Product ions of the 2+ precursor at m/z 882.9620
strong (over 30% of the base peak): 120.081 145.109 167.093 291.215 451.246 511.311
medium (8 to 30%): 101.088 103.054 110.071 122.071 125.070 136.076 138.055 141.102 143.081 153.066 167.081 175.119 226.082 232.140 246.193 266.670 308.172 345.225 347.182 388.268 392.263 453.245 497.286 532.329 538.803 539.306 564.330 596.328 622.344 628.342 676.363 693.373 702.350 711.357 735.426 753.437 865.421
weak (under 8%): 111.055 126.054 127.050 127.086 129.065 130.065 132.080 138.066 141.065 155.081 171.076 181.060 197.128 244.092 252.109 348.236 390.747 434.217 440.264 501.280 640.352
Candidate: [+144.1021]-SLH[+57.0215]TLFGDELC[+57.0215]K[+144.1021]
Confidence in the match: strong, 90%
Mods: an iTRAQ 4-plex tag on the N-terminus, carbamidomethylation on H3, carbamidomethylation on C11 and an iTRAQ 4-plex tag on K12
Formula: C72[13C]6H125N19[15N]2O23S
Calculated monoisotopic mass: 1763.9120 Da
Intensity explained: 47%
Cleavages seen: 10 of 11
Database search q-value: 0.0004
Source protein: Albumin (ALB, P02769)
Species: Bos taurus
Neutral mass: 1763.909 Da
Order not fixed by the main ion series: G7-D8
Interpreted peaks: 291.215 -> y1 | 451.246 -> y2 | 511.311 -> a3 | 120.081 -> F immonium | 145.109 -> intact tag | 539.306 -> b3 | 622.344 -> b4-H2O | 693.373 -> y4 | 564.330 -> y3 | 110.071 -> H immonium | 308.172 -> int LH[+57.0215] | 735.426 -> b5-H2O | 232.140 -> b1 | 345.225 -> b2 | 865.421 -> y6 | 753.437 -> b5 | 434.217 -> y2-NH3 | 640.352 -> b4

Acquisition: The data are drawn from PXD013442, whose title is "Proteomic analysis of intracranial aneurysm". Species: Homo sapiens. Proteolysis: trypsin. These are HCD spectra acquired on LTQ Orbitrap.